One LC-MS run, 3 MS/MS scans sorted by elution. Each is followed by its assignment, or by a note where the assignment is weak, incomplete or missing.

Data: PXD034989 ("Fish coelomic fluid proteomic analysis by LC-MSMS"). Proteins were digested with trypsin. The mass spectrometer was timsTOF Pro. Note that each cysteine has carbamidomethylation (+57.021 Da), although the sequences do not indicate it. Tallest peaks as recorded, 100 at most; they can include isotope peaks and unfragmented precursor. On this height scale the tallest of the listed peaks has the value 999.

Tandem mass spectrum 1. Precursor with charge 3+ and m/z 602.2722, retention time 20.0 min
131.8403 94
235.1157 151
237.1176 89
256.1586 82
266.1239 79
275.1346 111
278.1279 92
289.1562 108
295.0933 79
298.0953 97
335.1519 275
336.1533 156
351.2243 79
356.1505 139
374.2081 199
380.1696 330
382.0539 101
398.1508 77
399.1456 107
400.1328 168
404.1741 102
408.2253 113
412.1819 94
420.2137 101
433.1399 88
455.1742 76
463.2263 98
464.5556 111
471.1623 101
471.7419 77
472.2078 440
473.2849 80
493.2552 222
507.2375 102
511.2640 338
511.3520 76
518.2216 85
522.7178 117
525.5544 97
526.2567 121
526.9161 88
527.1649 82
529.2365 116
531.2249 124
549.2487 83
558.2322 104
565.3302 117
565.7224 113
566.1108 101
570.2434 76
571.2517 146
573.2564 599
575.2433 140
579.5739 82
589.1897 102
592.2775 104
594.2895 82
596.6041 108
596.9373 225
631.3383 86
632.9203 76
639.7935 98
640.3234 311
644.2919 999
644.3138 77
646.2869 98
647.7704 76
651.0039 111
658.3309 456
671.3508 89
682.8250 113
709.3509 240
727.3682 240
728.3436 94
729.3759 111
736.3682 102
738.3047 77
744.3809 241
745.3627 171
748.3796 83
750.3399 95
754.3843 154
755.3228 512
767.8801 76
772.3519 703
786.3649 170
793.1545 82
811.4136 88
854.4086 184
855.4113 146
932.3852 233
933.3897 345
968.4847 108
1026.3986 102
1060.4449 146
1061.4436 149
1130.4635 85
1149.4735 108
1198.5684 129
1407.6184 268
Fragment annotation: 335.1519 is y2 | 472.2078 is y3 | 573.2564 is y4 | 644.2919 is y5 | 772.3519 is y6 | 932.3852 is y7 | 1060.4449 is y8 | 647.7704 is y10²⁺ | 1407.6184 is y11 | 235.1157 is b2 | 511.2640 is b4 | 658.3309 is b5 | 745.3627 is b6 | 455.1742 is y3-NH3 | 278.1279 is y4-H2O²⁺ | 755.3228 is y6-NH3 | 1130.4635 is y9-NH3 | 565.7224 is y9-NH3²⁺ | 380.1696 is b3-H2O | 493.2552 is b4-H2O | 640.3234 is b5-H2O | 727.3682 is b6-H2O | 596.6041 is precursor-NH3³⁺ | 298.0953 is int(HC) | 374.2081 is int(PYL) | 399.1456 is int(THC) | 736.3682 is int(PYLFSQ) | 596.9373 is precursor-NH3³⁺+i | 1061.4436 is y8+i
ID: HPYLFSQCQATHCR
Conf.: very high
Other possibilities: none found

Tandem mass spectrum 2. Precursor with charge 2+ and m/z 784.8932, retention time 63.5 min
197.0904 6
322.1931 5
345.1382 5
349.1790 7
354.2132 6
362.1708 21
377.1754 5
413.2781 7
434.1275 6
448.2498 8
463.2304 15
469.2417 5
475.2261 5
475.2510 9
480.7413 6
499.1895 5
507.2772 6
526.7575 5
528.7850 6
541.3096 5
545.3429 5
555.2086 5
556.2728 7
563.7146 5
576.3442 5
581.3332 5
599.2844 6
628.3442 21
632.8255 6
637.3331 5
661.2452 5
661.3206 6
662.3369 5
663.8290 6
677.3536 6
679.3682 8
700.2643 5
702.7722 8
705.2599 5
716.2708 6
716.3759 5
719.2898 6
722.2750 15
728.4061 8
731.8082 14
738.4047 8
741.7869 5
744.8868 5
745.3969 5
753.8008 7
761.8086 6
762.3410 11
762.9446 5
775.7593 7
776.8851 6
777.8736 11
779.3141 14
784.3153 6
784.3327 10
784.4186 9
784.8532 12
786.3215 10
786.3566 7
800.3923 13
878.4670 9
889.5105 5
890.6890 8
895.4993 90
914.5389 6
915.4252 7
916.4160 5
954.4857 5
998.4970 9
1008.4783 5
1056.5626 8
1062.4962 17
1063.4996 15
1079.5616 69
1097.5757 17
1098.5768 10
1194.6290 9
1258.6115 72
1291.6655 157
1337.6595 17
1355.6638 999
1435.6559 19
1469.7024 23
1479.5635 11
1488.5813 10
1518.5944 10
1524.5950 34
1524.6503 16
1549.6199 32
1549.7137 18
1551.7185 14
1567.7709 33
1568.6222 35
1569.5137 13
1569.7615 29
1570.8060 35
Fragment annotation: 800.3923 is y6 | 915.4252 is y7 | 1062.4962 is y8 | 1258.6115 is y10 | 1355.6638 is y11 | 1469.7024 is y12 | 916.4160 is b8 | 998.4970 is y8-CH4SO | 1291.6655 is y11-CH4SO | 1337.6595 is y11-H2O | 197.0904 is b2-NH3 | 637.3331 is b6-NH3 | 362.1708 is int(VFD) | 556.2728 is int(PPVFD) | 1063.4996 is y8+i
ID: VNPPVFDM(ox)TTYLR
Conf.: high
Other possibilities: none found

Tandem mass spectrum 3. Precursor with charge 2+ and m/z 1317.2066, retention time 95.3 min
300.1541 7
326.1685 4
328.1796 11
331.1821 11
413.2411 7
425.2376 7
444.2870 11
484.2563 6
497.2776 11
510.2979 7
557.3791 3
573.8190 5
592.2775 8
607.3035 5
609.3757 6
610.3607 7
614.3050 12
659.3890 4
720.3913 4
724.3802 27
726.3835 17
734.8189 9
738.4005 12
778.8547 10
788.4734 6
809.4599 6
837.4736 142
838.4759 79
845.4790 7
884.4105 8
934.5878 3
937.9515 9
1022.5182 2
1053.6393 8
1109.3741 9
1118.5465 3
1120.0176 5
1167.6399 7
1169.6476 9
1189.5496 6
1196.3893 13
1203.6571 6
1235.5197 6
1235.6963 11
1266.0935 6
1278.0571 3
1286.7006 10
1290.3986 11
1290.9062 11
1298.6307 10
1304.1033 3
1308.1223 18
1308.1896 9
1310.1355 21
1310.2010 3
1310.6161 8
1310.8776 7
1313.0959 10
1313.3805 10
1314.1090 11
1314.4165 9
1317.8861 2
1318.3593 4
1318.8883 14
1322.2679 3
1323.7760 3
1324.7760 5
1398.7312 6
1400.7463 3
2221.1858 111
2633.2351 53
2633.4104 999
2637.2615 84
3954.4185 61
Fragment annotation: 444.2870 is y4 | 557.3791 is y5 | 2221.1858 is y20 | 1167.6399 is y21²⁺ | 300.1541 is b3 | 413.2411 is b4 | 510.2979 is b5 | 738.4005 is b7 | 837.4736 is b8 | 720.3913 is b7-H2O | 1308.1896 is precursor-H2O²⁺ | 2633.4104 is precursor | 838.4759 is b8+i
ID: VEALPVEVPEHIADLSFETLAVVR
Conf.: low
Other possibilities: none found